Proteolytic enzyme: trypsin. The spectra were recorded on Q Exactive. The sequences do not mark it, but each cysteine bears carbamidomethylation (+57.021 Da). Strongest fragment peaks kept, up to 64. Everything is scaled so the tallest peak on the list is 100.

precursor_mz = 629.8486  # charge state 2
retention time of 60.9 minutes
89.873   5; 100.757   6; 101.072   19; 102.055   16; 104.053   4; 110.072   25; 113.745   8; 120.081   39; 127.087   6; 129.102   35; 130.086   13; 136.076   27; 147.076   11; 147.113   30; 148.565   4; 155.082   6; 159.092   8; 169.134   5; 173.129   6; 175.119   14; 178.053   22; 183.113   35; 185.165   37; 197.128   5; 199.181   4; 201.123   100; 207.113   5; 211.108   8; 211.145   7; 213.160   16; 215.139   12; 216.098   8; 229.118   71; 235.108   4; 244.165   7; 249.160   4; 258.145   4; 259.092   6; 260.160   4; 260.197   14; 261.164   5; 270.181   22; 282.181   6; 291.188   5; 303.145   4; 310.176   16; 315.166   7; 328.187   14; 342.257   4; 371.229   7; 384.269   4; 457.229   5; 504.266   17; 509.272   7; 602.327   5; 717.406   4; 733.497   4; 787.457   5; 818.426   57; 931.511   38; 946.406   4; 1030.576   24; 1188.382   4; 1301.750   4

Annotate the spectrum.
y1 = 147.11, y2 = 260.20, y4 = 504.27, y7 = 818.43, y8 = 931.51, y9 = 1030.58, b2 = 229.12, b3 = 328.19, y1-H2O = 129.10, y1-NH3 = 130.09, y3-H2O = 371.23, b2-H2O = 211.11, b3-H2O = 310.18, a1 = 102.06, a2 = 201.12, VI-CO internal = 185.17, VI internal = 213.16, SQ internal = 216.10, SQV internal = 315.17, VDEL internal = 457.23, Imm-Q = 101.07

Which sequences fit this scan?
1) EVVISQVDELK (prob. 0.99)

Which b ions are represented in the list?
b2 and b3.